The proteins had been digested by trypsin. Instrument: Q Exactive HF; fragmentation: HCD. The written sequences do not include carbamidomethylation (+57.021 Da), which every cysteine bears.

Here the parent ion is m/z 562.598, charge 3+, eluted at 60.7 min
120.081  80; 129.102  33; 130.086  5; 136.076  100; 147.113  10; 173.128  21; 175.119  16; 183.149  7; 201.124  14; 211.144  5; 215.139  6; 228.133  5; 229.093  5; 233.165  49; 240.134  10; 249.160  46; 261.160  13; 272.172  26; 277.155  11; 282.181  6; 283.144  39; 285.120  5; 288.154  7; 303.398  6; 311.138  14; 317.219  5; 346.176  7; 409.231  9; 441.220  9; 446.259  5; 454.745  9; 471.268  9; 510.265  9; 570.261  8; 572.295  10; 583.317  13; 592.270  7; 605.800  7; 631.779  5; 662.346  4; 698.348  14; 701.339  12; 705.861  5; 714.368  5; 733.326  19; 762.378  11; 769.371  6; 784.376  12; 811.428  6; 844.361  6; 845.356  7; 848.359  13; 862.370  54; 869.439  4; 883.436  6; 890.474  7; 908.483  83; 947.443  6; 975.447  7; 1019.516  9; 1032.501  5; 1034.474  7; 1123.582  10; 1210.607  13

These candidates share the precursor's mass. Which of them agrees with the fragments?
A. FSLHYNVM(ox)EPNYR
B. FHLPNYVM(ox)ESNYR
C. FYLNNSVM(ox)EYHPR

C (FYLNNSVM(ox)EYHPR). The counts of b and y ions that match are 1 for A, 2 for B and 9 for C.

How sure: 99%
Identified fragments: 120.08 [F immonium] | 136.08 [Y immonium] | 175.12 [y1] | 272.17 [y2] | 283.14 [a2] | 311.14 [b2] | 409.23 [y3] | 572.30 [y4] | 631.78 [y10++] | 701.34 [y5] | 784.38 [y6-CH4SO] | 947.44 [y7] | 1034.47 [y8]